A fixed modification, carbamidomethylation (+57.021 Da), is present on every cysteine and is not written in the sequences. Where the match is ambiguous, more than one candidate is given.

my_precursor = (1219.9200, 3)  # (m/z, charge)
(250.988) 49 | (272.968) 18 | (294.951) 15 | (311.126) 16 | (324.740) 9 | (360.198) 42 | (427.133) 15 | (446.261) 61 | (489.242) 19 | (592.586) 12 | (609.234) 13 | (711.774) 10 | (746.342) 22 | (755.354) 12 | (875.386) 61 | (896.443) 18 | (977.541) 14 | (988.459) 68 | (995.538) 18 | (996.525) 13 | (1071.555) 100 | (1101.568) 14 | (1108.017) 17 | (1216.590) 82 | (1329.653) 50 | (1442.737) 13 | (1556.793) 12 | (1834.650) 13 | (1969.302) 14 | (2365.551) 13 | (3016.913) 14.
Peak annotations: y10 = 1216.590 | y8 = 988.459 | y7 = 875.386 | y11 = 1329.653 | y3 = 360.198 | y6 = 746.342 | y4 = 489.242 | b10 = 995.538 | y9 = 1101.568 | b10-H2O = 977.541 | y12 = 1442.737
Putative peptide: GPELGSLELVEDDTVDSDATNGLIDLLEQEEGQR via the M+1 peak [85%] or GPELGSLELVEDDTVDSDATN(deam)GLIDLLEQEEGQR [5%]
The extra dalton could be deamidation or an isotope peak.
Modifications: none
Chemical formula: C152H246N40O64
Protein: Ankyrin-1 (ANK1, P16157)
Organism: Homo sapiens
Observed mass: 3656.738 Da (M+1 peak)
Residues whose order the peaks leave open: G1-V10, E11-G22, Q29-E30, G32-R34

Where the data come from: The sample material stems from Homo sapiens. Sample details: material: cord blood-derived erythroid cells; fraction: SCX fraction 4; method: Q Exactive, label-free. enzyme=trypsin. The experiment used HCD for fragmentation.